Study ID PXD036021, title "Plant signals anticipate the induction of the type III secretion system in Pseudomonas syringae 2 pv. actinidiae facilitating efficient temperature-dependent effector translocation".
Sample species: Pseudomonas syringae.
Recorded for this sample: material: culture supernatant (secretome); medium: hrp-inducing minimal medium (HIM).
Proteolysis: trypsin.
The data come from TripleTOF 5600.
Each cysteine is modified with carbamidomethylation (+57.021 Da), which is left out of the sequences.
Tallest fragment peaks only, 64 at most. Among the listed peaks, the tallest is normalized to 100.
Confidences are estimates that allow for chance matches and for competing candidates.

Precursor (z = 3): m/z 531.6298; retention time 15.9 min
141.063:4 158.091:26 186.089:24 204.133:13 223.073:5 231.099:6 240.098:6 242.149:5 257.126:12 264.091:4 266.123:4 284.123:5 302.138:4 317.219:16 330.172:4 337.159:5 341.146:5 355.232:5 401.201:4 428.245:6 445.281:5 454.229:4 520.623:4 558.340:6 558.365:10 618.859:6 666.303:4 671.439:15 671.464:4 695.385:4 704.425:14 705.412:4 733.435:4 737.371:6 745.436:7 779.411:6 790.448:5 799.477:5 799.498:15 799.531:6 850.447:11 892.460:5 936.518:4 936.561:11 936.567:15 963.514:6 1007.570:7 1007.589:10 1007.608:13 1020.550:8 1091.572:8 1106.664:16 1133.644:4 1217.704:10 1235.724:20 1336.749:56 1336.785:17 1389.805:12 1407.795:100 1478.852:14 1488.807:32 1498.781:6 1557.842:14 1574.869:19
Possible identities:
  NAATEVAHQILQLGK [0.99]
Modifications: none
Chemical formula: C69H117N21O22
Calculated monoisotopic mass: 1591.8682 Da
Error: -0.4 ppm
Share of listed intensity explained: 60%
Backbone bonds with an ion: 13 of 14
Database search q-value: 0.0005
Residues the ladder does not order: G14-K15
Ion assignments: [(158.09, "a2"), (186.09, "b2"), (204.13, "y2"), (231.10, "int(TE)"), (240.10, "b3-NH3"), (242.15, "int(QI)"), (257.13, "b3"), (266.12, "int(HQ)"), (284.12, "int(ATE-H2O)"), (302.14, "int(ATE)"), (317.22, "y3"), (341.15, "b4-NH3"), (428.25, "y4-NH3"), (445.28, "y4"), (558.37, "y5"), (671.44, "y6"), (695.39, "b13++"), (799.50, "y7"), (936.56, "y8"), (1007.61, "y9"), (1106.66, "y10"), (1217.70, "y11-H2O"), (1235.72, "y11"), (1336.75, "y12"), (1389.81, "y13-H2O"), (1407.80, "y13"), (1478.85, "y14")]